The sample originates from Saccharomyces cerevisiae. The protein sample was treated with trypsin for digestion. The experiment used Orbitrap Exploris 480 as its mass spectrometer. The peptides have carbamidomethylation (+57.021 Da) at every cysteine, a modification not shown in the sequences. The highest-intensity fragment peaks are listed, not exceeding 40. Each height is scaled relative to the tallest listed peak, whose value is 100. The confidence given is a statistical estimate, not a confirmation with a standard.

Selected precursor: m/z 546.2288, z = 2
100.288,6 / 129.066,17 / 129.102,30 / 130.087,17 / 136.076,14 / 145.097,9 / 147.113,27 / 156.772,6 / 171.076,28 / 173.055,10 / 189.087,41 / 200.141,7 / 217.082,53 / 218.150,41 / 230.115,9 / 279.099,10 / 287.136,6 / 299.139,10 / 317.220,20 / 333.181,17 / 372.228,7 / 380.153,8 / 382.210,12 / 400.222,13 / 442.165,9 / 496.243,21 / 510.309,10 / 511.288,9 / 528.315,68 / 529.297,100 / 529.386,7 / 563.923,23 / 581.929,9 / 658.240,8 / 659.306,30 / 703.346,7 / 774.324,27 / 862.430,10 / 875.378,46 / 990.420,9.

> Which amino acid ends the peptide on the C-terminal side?
Lysine [K].

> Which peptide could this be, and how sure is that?
- TDTDYYDAK, 0.99

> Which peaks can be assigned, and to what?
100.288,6 [?] / 129.066,17 [?] / 129.102,30 [y1-H2O] / 130.087,17 [y1-NH3] / 136.076,14 [imm(Y)] / 145.097,9 [?] / 147.113,27 [y1] / 156.772,6 [?] / 171.076,28 [?] / 173.055,10 [?] / 189.087,41 [a2] / 200.141,7 [y2-H2O] / 217.082,53 [b2] / 218.150,41 [y2] / 230.115,9 [?] / 279.099,10 [internal-DY] / 287.136,6 [?] / 299.139,10 [?] / 317.220,20 [?] / 333.181,17 [y3] / 372.228,7 [?] / 380.153,8 [?] / 382.210,12 [?] / 400.222,13 [?] / 442.165,9 [internal-DYY] / 496.243,21 [y4] / 510.309,10 [?] / 511.288,9 [?] / 528.315,68 [?] / 529.297,100 [?] / 529.386,7 [?] / 563.923,23 [?] / 581.929,9 [?] / 658.240,8 [?] / 659.306,30 [y5] / 703.346,7 [?] / 774.324,27 [y6] / 862.430,10 [?] / 875.378,46 [y7] / 990.420,9 [y8].

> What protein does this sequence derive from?
Acyl-coenzyme A oxidase (POX1, P13711), residues 63 to 71.

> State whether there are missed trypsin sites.
No site was missed.

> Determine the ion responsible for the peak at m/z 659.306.
m/z 659.306 corresponds to y5, i.e. the last 5 residues (YYDAK), charge 1+.

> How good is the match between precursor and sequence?
-2.2 ppm, based on a calculated m/z of 546.2300.